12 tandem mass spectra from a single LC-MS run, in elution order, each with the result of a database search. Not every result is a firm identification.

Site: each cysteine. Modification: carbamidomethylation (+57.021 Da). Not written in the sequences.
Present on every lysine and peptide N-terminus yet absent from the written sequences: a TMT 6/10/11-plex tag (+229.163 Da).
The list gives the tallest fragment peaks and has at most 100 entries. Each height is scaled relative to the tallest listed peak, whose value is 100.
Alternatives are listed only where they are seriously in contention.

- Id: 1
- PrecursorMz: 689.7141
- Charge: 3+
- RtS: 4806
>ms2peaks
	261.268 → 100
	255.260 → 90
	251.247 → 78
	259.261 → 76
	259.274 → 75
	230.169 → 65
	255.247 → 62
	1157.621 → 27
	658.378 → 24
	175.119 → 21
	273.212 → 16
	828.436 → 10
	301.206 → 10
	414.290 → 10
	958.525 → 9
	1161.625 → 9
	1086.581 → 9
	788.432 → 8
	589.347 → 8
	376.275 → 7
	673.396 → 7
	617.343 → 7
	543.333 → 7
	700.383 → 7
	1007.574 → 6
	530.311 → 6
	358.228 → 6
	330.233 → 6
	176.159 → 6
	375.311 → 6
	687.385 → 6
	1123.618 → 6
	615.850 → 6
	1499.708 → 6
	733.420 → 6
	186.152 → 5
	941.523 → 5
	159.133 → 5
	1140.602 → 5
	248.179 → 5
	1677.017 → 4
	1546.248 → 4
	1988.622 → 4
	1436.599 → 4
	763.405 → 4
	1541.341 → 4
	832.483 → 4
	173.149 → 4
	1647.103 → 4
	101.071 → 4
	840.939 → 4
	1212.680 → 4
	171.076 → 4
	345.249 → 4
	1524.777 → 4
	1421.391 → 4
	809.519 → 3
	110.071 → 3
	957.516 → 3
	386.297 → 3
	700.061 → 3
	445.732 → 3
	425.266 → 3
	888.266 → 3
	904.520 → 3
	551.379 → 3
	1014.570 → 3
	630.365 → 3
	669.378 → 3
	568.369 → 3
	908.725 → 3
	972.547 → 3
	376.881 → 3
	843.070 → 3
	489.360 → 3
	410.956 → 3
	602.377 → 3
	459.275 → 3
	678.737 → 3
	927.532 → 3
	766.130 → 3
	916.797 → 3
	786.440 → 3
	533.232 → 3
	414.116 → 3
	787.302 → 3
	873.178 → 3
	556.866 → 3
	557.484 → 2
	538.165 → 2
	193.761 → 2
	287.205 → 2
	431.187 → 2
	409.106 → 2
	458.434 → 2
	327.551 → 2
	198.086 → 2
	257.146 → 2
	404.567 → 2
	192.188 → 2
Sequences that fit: {"AIESGTSGQSAVMSKR": "90%"}
Formula: C80[13C]8H153N23[15N]2O29S; Precursor mass error: +0.4 ppm; Share of listed intensity explained: 18%; Species: Mytilus galloprovincialis; Neutral mass: 2066.120 Da
Fragment annotation: 175.119 = y1 | 425.266 = y5(2+) | 1007.574 = y7 | 301.206 = b1 | 414.290 = b2 | 543.333 = b3 | 630.365 = b4 | 687.385 = b5 | 788.432 = b6 | 602.377 = y3-NH3 | 733.420 = y4-NH3 | 832.483 = y5-NH3 | 669.378 = b5-H2O | 273.212 = a1 | 386.297 = a2 | 101.071 = immonium Q | 230.169 = cleaved tag

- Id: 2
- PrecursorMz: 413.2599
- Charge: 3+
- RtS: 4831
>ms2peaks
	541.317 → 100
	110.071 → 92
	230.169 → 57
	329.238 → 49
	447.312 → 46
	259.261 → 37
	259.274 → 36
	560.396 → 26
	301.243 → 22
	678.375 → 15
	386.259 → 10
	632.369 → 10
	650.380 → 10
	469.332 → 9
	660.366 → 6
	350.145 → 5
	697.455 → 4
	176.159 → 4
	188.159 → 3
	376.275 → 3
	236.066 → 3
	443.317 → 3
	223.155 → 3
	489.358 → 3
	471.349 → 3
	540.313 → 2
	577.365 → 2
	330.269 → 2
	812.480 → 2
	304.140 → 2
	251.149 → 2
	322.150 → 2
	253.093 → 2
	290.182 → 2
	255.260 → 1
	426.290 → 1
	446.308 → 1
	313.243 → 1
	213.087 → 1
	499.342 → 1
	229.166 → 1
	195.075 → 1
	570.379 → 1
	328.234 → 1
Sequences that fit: {"VPDHLKA": "99%"}
Formula: C51[13C]8H98N12[15N]2O14; Precursor mass error: -1.4 ppm; Share of listed intensity explained: 76%; Neutral mass: 1236.758 Da
Fragment annotation: 447.312 = y2 | 560.396 = y3 | 697.455 = y4 | 812.480 = y5 | 329.238 = b1 | 426.290 = b2 | 541.317 = b3 | 678.375 = b4 | 660.366 = b4-H2O | 301.243 = a1 | 650.380 = a4 | 213.087 = internal-PD | 223.155 = internal-HL-CO | 251.149 = internal-HL | 253.093 = internal-DH | 350.145 = internal-PDH | 471.349 = internal-LK | 110.071 = immonium H | 230.169 = cleaved tag

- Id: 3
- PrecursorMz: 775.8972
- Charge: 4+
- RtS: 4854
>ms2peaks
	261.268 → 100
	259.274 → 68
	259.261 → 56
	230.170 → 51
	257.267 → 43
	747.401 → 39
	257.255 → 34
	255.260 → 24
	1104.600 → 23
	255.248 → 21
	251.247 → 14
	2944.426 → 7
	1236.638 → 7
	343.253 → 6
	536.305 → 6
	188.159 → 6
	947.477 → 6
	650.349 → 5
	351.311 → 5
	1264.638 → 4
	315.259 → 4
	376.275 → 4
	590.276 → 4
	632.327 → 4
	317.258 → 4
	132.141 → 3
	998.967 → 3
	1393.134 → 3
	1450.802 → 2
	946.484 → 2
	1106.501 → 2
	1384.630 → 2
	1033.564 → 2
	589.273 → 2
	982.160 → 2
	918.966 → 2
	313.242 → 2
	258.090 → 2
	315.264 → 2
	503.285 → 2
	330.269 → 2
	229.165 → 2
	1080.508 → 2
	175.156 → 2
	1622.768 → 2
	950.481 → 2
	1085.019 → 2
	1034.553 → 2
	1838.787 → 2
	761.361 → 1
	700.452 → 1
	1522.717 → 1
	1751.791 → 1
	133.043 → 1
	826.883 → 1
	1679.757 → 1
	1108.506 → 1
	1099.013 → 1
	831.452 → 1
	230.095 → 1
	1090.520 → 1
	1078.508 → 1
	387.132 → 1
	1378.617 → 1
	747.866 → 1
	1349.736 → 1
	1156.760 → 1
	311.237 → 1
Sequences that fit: {"LCEKDCPCETSASKPNCK": "99%"}
Formula: C117[13C]16H222N30[15N]4O41S4; Precursor mass error: -1.2 ppm; Share of listed intensity explained: 27%; Species: Mytilus galloprovincialis; Neutral mass: 3099.560 Da
Fragment annotation: 376.275 = y1 | 536.305 = y2 | 650.349 = y3 | 747.401 = y4 | 1450.802 = y9 | 918.966 = y12(2+) | 343.253 = b1 | 503.285 = b2 | 632.327 = b3 | 1104.600 = b5 | 1264.638 = b6 | 761.361 = b8(2+) | 1751.791 = b10 | 998.967 = b13(2+) | 315.259 = a1 | 1236.638 = a6 | 133.043 = immonium C(cam) | 230.170 = cleaved tag

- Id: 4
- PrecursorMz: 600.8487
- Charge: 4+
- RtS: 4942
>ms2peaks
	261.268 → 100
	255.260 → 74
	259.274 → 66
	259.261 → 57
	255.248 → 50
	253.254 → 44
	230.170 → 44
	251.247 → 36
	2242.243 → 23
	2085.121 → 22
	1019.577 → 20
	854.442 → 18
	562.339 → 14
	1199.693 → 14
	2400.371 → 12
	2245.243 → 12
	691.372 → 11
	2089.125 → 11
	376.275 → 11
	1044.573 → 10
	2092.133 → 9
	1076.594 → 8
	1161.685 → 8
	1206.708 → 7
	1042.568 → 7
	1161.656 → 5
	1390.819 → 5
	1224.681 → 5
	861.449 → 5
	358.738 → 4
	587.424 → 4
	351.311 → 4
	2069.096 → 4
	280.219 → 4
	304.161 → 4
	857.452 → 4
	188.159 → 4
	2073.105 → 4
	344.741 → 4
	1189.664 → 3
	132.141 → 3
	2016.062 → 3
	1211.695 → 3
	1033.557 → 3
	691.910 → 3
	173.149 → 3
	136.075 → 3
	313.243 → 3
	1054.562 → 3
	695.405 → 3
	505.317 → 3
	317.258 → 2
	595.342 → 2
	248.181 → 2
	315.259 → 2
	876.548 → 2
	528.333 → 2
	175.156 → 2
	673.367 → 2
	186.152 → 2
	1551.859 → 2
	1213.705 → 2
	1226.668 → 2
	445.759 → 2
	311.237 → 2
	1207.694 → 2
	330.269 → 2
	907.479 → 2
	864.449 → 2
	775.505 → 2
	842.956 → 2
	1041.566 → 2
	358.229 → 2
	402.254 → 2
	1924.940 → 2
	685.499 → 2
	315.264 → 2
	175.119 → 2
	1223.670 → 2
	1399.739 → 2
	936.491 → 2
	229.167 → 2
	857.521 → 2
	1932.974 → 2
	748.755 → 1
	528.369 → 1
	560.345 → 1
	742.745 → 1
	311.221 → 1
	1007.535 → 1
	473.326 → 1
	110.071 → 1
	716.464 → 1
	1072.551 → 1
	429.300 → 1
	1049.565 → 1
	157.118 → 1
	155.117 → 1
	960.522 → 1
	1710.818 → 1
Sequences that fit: {"KESTDGLKYEGEK": "90%"}
Formula: C95[13C]16H182N20[15N]4O33; Precursor mass error: -2.6 ppm; Share of listed intensity explained: 21%; Species: Mytilus galloprovincialis; Neutral mass: 2399.366 Da
Fragment annotation: 376.275 = y1 | 505.317 = y2 | 562.339 = y3 | 691.372 = y4 | 854.442 = y5 | 1211.695 = y6 | 842.956 = y11(2+) | 907.479 = y12(2+) | 587.424 = b1 | 716.464 = b2 | 358.738 = b2(2+) | 402.254 = b3(2+) | 1019.577 = b5 | 1076.594 = b6 | 1189.664 = b7 | 595.342 = b7(2+) | 673.367 = y4-H2O | 775.505 = a3 | 1161.685 = a7 | 2400.371 = precursor | 136.075 = immonium Y | 230.170 = cleaved tag

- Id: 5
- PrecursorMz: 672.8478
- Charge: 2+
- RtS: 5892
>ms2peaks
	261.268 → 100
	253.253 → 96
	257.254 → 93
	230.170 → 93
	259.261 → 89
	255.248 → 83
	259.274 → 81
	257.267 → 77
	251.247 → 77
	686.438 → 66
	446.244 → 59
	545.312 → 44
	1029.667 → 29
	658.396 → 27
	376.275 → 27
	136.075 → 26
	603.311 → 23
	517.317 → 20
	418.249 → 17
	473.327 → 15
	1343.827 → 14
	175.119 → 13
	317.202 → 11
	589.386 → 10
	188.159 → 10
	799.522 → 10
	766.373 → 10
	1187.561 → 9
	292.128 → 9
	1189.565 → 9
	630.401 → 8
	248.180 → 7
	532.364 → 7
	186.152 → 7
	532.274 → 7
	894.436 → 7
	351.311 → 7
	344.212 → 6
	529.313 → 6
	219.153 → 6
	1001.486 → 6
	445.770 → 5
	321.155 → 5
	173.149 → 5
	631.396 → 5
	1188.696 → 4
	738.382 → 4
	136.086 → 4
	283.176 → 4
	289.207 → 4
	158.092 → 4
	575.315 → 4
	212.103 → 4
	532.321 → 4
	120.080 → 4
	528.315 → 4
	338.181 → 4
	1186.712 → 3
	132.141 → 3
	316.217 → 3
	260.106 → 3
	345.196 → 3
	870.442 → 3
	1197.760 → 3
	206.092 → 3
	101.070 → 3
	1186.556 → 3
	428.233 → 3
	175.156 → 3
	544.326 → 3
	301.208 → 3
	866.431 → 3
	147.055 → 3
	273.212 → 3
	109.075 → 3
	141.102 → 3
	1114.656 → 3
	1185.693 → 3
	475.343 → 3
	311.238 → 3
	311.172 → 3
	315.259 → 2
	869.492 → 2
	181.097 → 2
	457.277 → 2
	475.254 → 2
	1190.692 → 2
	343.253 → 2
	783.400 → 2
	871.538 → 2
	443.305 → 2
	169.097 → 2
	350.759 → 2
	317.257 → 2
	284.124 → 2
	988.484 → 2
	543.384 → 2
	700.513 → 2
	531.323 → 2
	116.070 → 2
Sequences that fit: {"NMGAYQIYR": "90%"}
Formula: C57[13C]4H94N15[15N]O16S; Precursor mass error: -3.6 ppm; Share of listed intensity explained: 15%; Species: Mytilus galloprovincialis; Neutral mass: 1343.681 Da
Fragment annotation: 175.119 = y1 | 338.181 = y2 | 870.442 = y7 | 1001.486 = y8 | 344.212 = b1 | 475.254 = b2 | 532.274 = b3 | 603.311 = b4 | 766.373 = b5 | 894.436 = b6 | 158.092 = y1-NH3 | 321.155 = y2-NH3 | 316.217 = a1 | 575.315 = a4 | 738.382 = a5 | 101.070 = immonium Q | 136.075 = immonium Y | 230.170 = cleaved tag

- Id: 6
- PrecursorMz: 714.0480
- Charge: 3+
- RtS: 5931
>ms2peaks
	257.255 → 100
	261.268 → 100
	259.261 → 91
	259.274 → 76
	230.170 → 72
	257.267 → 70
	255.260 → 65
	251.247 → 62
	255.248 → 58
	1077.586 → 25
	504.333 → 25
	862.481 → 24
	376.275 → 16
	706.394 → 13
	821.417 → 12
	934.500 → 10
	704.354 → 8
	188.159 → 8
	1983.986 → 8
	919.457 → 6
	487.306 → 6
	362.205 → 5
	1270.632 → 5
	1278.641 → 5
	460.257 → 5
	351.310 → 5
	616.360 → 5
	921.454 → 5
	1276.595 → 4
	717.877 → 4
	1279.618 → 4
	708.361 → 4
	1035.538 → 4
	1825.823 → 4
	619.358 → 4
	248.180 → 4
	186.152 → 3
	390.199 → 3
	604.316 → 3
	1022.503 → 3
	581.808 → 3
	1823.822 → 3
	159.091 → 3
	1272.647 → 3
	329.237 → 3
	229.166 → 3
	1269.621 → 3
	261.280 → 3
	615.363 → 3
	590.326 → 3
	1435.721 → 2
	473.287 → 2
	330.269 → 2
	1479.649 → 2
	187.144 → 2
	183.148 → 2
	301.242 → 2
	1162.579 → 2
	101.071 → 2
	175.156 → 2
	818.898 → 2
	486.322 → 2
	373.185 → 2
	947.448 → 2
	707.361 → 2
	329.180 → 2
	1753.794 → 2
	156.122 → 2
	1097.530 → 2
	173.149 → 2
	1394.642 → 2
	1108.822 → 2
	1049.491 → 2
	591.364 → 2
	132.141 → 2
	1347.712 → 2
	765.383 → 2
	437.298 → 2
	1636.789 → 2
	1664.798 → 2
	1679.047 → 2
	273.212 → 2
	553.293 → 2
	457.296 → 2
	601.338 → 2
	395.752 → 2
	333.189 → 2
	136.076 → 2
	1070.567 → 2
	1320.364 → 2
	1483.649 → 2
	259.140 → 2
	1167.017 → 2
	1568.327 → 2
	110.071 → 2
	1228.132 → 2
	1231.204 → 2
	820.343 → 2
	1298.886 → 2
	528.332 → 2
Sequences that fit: {"CKDGWTLDSDQK": "90%"}
Formula: C84[13C]12H153N20[15N]3O29S; Precursor mass error: -0.8 ppm; Share of listed intensity explained: 21%; Species: Mytilus galloprovincialis; Neutral mass: 2139.122 Da
Fragment annotation: 376.275 = y1 | 504.333 = y2 | 619.358 = y3 | 706.394 = y4 | 821.417 = y5 | 934.500 = y6 | 1035.538 = y7 | 1278.641 = y9 | 390.199 = b1 | 862.481 = b3 | 460.257 = b4(2+) | 553.293 = b5(2+) | 717.877 = b8(2+) | 1636.789 = b10 | 818.898 = b10(2+) | 486.322 = y2-H2O | 487.306 = y2-NH3 | 362.205 = a1 | 708.361 = precursor-NH3(3+) | 1070.567 = precursor(2+) | 101.071 = immonium Q | 159.091 = immonium W | 230.170 = cleaved tag

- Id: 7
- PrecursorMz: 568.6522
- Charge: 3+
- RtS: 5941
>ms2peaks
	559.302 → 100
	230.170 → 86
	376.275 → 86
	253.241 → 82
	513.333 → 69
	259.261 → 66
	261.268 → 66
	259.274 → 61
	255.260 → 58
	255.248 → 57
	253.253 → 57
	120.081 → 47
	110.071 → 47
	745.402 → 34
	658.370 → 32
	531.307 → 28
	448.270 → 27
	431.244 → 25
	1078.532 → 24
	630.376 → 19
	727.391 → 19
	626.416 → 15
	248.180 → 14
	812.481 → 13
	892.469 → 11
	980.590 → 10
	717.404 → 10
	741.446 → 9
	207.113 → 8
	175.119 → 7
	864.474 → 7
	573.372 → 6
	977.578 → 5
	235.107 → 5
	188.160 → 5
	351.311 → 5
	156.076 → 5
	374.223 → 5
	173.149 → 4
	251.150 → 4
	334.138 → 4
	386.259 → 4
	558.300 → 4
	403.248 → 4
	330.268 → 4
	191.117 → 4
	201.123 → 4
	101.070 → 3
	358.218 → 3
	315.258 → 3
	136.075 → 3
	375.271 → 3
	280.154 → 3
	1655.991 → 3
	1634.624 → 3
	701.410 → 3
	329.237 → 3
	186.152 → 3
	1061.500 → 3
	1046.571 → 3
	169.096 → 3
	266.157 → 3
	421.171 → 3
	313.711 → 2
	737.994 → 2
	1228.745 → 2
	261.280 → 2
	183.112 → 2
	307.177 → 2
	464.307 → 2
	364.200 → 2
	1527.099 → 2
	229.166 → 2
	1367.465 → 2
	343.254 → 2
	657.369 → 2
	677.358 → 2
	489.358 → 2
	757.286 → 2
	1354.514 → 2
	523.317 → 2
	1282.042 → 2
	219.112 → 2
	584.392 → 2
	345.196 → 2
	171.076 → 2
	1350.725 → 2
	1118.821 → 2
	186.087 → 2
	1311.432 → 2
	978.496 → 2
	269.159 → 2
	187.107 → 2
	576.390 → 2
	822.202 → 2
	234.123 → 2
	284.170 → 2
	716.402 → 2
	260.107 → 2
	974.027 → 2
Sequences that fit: {"GSGQVSFADLHK": "99%"}
Formula: C70[13C]8H124N18[15N]2O22; Precursor mass error: -3.5 ppm; Share of listed intensity explained: 51%; Species: Mytilus galloprovincialis; Neutral mass: 1702.935 Da
Fragment annotation: 376.275 = y1 | 513.333 = y2 | 626.416 = y3 | 313.711 = y3(2+) | 741.446 = y4 | 812.481 = y5 | 1046.571 = y7 | 374.223 = b2 | 431.244 = b3 | 559.302 = b4 | 658.370 = b5 | 745.402 = b6 | 892.469 = b7 | 1078.532 = b9 | 727.391 = b6-H2O | 1061.500 = b9-NH3 | 403.248 = a3 | 531.307 = a4 | 630.376 = a5 | 717.404 = a6 | 864.474 = a7 | 334.138 = internal-FAD | 421.171 = internal-SFAD | 101.070 = immonium Q | 110.071 = immonium H | 120.081 = immonium F | 230.170 = cleaved tag

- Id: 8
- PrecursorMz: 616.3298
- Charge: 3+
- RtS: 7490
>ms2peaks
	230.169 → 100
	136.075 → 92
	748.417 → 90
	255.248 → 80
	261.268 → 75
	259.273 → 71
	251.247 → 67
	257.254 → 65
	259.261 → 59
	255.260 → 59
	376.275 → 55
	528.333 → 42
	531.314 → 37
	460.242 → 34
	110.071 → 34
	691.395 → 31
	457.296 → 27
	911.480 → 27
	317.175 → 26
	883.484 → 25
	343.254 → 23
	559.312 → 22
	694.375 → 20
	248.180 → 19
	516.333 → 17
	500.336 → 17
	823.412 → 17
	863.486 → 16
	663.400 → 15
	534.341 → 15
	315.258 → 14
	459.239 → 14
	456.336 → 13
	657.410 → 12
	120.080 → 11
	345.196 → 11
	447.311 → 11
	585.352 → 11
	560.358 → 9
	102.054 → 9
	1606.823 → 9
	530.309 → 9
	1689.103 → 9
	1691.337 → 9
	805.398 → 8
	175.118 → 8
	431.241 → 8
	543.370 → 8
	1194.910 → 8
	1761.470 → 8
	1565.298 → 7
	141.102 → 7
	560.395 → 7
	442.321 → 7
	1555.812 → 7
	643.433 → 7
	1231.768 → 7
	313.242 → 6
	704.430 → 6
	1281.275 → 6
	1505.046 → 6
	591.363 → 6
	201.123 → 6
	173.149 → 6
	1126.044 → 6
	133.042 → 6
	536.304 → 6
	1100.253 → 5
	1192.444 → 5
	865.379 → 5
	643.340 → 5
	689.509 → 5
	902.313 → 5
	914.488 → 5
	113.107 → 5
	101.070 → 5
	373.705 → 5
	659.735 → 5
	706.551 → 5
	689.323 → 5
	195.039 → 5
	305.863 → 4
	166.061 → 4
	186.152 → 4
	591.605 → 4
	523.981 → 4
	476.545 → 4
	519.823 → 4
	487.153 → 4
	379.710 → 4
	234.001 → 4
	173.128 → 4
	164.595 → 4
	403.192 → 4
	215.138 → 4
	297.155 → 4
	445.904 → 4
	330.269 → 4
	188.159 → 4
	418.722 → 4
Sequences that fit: {"INAYGYLECSAK": "99%"}
Formula: C77[13C]8H133N17[15N]2O24S; Precursor mass error: -1.3 ppm; Share of listed intensity explained: 40%; Species: Mytilus galloprovincialis; Neutral mass: 1845.968 Da
Fragment annotation: 376.275 = y1 | 447.311 = y2 | 534.341 = y3 | 694.375 = y4 | 823.412 = y5 | 343.254 = b1 | 457.296 = b2 | 528.333 = b3 | 691.395 = b4 | 748.417 = b5 | 911.480 = b6 | 516.333 = y3-H2O | 805.398 = y5-H2O | 460.242 = y6-NH3(2+) | 315.258 = a1 | 500.336 = a3 | 663.400 = a4 | 883.484 = a6 | 102.054 = immonium E | 133.042 = immonium C(cam) | 136.075 = immonium Y | 230.169 = cleaved tag

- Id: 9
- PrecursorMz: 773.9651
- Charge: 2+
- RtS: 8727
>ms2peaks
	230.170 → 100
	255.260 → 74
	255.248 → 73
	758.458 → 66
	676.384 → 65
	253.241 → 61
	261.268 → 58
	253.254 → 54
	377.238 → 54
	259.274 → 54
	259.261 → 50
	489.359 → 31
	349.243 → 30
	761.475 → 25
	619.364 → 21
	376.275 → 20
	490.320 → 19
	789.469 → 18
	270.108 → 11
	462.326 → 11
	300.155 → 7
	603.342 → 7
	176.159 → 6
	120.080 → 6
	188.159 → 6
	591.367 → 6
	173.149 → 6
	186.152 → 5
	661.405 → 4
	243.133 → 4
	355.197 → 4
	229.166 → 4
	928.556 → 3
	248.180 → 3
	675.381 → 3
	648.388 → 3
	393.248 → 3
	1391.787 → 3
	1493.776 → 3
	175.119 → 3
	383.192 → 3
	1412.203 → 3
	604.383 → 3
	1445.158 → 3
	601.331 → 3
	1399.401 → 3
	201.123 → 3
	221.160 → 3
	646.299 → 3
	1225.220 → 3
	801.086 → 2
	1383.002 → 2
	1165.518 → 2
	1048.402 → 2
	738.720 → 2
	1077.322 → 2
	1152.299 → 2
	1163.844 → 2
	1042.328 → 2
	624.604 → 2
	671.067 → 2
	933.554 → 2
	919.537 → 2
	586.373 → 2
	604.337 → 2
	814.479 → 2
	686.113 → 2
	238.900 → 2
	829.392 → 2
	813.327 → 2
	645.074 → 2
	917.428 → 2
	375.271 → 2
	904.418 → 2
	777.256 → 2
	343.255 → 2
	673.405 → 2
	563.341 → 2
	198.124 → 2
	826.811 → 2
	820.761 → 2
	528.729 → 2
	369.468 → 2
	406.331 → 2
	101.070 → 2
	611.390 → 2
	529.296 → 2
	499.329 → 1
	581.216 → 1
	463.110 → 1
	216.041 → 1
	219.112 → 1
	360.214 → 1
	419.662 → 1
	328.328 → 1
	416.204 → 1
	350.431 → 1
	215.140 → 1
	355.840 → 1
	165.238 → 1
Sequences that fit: {"FIEGIPGDIK": "50%", "FIEGIPGDLK": "50%"}
Neutral mass: 1545.916 Da
Fragment annotation (top candidate): 376.275 = y1 | 489.359 = y2 | 604.383 = y3 | 661.405 = y4 | 758.458 = y5 | 928.556 = y7 | 377.238 = b1 | 490.320 = b2 | 619.364 = b3 | 676.384 = b4 | 789.469 = b5 | 586.373 = y3-H2O | 349.243 = a1 | 462.326 = a2 | 591.367 = a3 | 648.388 = a4 | 761.475 = a5 | 270.108 = internal-PGD | 300.155 = internal-IEG | 383.192 = internal-IPGD | 120.080 = immonium F | 230.170 = cleaved tag

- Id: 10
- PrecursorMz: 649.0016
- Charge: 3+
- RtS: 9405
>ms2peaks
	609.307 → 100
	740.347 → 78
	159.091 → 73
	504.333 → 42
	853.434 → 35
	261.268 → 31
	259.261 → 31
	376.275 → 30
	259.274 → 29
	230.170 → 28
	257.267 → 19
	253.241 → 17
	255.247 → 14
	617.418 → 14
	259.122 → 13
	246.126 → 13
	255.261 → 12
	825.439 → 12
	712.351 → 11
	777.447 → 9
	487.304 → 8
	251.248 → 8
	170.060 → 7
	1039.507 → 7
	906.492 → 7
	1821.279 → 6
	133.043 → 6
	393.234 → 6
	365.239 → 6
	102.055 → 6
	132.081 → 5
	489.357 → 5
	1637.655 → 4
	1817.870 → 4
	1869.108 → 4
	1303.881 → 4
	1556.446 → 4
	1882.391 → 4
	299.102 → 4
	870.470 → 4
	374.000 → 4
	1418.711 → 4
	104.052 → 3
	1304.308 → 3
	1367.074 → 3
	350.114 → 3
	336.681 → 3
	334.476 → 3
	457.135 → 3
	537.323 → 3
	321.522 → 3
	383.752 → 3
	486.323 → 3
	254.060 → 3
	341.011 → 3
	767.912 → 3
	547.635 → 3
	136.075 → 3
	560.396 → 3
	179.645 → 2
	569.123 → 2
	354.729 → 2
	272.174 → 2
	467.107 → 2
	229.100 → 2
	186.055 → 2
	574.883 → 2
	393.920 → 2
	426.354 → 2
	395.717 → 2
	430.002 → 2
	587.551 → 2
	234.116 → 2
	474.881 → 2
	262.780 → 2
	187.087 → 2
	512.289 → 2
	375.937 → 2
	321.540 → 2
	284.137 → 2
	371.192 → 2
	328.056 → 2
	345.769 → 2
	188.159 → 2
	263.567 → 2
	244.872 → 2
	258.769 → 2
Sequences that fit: {"YTDMIWECIQK": "99%"}
Formula: C82[13C]8H139N17[15N]2O24S2; Precursor mass error: -3.1 ppm; Share of listed intensity explained: 58%; Species: Mytilus galloprovincialis; Neutral mass: 1943.983 Da
Fragment annotation: 376.275 = y1 | 504.333 = y2 | 617.418 = y3 | 777.447 = y4 | 906.492 = y5 | 393.234 = b1 | 609.307 = b3 | 740.347 = b4 | 853.434 = b5 | 1039.507 = b6 | 486.323 = y2-H2O | 487.304 = y2-NH3 | 365.239 = a1 | 712.351 = a4 | 825.439 = a5 | 102.055 = immonium E | 104.052 = immonium M | 133.043 = immonium C(cam) | 136.075 = immonium Y | 159.091 = immonium W | 230.170 = cleaved tag

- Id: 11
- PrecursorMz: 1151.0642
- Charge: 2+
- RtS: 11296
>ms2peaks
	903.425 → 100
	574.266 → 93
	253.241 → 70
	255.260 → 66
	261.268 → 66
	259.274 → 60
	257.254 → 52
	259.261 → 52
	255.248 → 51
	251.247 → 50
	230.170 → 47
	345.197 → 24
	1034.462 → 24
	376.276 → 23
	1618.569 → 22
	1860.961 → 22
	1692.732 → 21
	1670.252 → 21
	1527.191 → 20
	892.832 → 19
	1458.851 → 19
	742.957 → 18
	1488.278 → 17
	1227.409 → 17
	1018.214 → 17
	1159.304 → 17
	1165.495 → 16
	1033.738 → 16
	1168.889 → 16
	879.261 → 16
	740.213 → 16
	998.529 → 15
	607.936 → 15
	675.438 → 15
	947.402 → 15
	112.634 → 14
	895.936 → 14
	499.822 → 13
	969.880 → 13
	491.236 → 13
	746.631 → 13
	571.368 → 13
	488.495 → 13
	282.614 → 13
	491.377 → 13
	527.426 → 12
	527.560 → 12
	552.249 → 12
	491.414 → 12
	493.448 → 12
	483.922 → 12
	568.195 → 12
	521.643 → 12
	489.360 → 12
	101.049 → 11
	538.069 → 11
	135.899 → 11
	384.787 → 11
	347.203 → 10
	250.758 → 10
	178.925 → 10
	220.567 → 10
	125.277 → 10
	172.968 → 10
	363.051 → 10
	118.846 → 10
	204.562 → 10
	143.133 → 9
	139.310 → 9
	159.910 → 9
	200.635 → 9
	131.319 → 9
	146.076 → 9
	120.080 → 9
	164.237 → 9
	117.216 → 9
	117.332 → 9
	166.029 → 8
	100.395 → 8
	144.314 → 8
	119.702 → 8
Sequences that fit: {"DNDITDMMFNEAWIK": "99%"}
Formula: C96[13C]8H159N21[15N]2O31S2; Precursor mass error: -3.7 ppm; Share of listed intensity explained: 22%; Neutral mass: 2300.114 Da
Fragment annotation: 376.276 = y1 | 489.360 = y2 | 675.438 = y3 | 345.197 = b1 | 574.266 = b3 | 903.425 = b6 | 1034.462 = b7 | 1165.495 = b8 | 120.080 = immonium F | 230.170 = cleaved tag

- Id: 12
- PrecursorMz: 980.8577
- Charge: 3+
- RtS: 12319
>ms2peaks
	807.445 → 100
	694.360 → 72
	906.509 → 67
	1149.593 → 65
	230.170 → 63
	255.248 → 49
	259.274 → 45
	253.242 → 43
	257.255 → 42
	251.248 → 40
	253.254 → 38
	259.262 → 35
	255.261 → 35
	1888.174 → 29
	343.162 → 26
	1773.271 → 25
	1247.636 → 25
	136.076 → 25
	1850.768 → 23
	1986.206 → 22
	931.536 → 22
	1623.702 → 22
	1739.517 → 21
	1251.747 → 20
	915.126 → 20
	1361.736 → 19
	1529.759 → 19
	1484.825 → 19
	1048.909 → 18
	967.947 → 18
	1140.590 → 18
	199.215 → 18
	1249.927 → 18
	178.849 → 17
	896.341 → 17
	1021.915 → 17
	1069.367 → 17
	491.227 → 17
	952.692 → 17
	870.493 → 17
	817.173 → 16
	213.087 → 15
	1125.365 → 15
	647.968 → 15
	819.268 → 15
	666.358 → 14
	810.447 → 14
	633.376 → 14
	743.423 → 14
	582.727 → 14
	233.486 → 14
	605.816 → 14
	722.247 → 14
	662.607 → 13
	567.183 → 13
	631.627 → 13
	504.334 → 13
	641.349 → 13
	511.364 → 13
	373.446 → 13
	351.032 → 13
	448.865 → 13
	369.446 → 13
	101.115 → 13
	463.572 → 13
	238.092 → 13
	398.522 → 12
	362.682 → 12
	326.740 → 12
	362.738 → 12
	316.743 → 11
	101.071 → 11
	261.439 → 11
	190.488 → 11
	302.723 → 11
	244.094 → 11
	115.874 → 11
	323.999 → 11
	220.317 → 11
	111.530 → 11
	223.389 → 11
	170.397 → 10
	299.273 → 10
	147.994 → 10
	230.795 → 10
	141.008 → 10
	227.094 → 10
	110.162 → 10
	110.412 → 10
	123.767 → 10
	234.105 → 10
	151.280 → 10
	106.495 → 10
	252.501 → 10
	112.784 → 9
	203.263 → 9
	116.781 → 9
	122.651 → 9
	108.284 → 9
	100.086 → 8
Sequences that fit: {"FSTEIVQDVIYAVGGSNGQIEQK": "90%"}
Formula: C125[13C]8H212N30[15N]2O42; Precursor mass error: -4.5 ppm; Share of listed intensity explained: 26%; Species: Mytilus galloprovincialis; Neutral mass: 2939.551 Da
Fragment annotation: 504.334 = y2 | 633.376 = y3 | 931.536 = y6 | 694.360 = b4 | 807.445 = b5 | 906.509 = b6 | 1149.593 = b8 | 1361.736 = b10 | 343.162 = internal-VQD | 101.071 = immonium Q | 136.076 = immonium Y | 230.170 = cleaved tag

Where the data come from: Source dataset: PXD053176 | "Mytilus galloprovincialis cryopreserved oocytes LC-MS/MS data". The biological material was derived from Mytilus galloprovincialis. Experimental condition: material: oocytes; multiplexed conditions: seawater control, DMSO 1.5 M, ethylene glycol 1.5 M, each cryoprotectant with flash freezing or monitored slow freezing; fraction: 5. Proteins were proteolysed with trypsin. Data acquired on LTQ Orbitrap Elite.